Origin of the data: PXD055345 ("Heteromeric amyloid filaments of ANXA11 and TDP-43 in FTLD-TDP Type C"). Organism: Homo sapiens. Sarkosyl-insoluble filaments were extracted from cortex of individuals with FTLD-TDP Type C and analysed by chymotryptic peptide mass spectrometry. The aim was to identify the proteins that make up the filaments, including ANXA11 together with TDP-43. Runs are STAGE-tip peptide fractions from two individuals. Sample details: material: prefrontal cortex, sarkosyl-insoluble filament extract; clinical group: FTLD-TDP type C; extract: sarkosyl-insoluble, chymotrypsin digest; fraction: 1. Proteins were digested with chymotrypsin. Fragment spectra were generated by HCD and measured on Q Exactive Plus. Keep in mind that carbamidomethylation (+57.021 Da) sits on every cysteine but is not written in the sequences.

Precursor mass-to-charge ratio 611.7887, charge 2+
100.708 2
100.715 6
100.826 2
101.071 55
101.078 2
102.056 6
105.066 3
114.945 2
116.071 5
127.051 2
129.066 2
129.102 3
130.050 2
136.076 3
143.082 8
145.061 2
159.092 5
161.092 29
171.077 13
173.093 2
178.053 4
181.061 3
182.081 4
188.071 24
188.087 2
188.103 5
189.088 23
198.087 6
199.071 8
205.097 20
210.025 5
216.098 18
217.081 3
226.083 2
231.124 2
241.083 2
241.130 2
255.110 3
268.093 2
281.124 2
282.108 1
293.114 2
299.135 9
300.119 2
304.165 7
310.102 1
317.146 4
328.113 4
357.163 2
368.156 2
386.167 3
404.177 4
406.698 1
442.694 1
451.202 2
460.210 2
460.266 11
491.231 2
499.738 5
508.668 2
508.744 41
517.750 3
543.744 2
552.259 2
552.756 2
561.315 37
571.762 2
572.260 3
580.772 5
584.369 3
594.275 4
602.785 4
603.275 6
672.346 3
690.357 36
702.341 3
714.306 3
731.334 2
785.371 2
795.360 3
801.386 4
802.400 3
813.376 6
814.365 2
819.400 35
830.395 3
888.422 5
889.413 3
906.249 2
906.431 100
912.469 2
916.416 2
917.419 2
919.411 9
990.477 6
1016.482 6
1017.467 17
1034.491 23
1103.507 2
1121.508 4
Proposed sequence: TSQSEETRVW (confidence 0.99)
Modifications: none; Chemical formula: C51H79N15O20; Share of listed intensity explained: 75%
Ions assigned: {"101.071": "immonium Q", "102.056": "immonium E", "159.092": "immonium W", "161.092": "a2", "171.077": "b2-H2O", "188.103": "internal SQ-CO", "189.088": "b2", "198.087": "internal SQ-H2O", "199.071": "internal SE-H2O", "205.097": "y1", "216.098": "internal SQ", "217.081": "internal SE", "299.135": "b3-H2O", "300.119": "b3-NH3", "304.165": "y2", "317.146": "b3", "386.167": "b4-H2O", "404.177": "b4", "451.202": "b8-H2O^2", "460.210": "b8^2", "460.266": "y3", "508.744": "y8-H2O^2", "517.750": "y8^2", "552.259": "y9-H2O^2", "552.756": "y9-NH3^2", "561.315": "y4", "602.785": "p-H2O^2", "603.275": "p-NH3^2", "672.346": "y5-H2O", "690.357": "y5", "801.386": "y6-H2O", "819.400": "y6", "888.422": "y7-H2O", "889.413": "y7-NH3", "906.431": "y7", "919.411": "b8", "1016.482": "y8-H2O", "1017.467": "y8-NH3", "1034.491": "y8", "1103.507": "y9-H2O"}